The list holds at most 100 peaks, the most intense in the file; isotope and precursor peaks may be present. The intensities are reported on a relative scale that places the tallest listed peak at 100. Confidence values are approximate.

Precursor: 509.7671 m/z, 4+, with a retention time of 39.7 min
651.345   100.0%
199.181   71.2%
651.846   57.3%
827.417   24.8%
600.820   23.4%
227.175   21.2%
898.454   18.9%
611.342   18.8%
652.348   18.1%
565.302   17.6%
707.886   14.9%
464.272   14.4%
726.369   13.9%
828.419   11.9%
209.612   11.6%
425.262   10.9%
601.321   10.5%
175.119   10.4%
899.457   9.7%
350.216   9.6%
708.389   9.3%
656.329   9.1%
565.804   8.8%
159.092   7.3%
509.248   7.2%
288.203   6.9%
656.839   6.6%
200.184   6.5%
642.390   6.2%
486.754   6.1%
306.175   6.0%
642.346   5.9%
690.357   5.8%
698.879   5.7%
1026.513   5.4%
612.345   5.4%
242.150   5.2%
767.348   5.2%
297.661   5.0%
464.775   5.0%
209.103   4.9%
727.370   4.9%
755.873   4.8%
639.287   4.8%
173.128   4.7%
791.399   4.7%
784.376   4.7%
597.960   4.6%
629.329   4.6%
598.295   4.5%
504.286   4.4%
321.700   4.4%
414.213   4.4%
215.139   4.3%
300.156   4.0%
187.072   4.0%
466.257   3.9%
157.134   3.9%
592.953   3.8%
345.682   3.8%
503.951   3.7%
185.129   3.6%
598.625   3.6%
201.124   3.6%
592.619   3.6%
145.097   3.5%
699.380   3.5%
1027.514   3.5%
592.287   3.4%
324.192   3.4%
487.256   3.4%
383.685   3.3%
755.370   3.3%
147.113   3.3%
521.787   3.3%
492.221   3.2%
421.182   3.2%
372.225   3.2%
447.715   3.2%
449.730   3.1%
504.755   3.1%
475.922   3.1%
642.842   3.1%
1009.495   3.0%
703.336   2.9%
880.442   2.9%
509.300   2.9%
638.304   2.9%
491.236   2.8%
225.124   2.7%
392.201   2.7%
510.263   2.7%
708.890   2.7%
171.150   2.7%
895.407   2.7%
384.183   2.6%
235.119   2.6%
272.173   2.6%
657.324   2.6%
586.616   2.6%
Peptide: LLQTAHAFQQATDWHLR
Probability: 99%
Next best: -
Modifications: none | Formula: C92H138N28O25 | Calculated mass: 2035.0388 Da | Mass error: +0.2 ppm | Matched intensity: 35% | Bond coverage: 10 of 16 | Organism: Cupriavidus necator | Observed mass: 2035.039 Da
Fragment annotation: 159.092 imm(W), 175.119 y1+, 199.181 a2+, 200.184 a2+ 13C, 227.175 b2+, 288.203 y2+, 297.661 y4-NH3++, 300.156 y7+++, 306.175 y4++, 414.213 y6++, 425.262 y3+, 449.730 y7++, 504.755 y8-H2O++, 611.342 y4+, 612.345 y4+ 13C, 726.369 y5+, 727.370 y5+ 13C, 755.370 y12++, 755.873 y12++ 13C, 827.417 y6+, 828.419 y6+ 13C, 880.442 y7-H2O+, 898.454 y7+, 899.457 y7+ 13C, 1009.495 y8-NH3+, 1026.513 y8+, 1027.514 y8+ 13C

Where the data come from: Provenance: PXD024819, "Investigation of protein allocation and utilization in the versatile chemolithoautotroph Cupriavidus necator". The sample was prepared from Cupriavidus necator H16. Experimental condition: strain: H16 (DSM 428); genome: GCA_000009285.2; material: whole cells; setting: chemostat steady state; medium: minimal medium, ammonium limitation (fructose carbon source); dilution rate: 0.25 per hour. Digestion: trypsin. Spectra were recorded on Q Exactive HF using HCD fragmentation.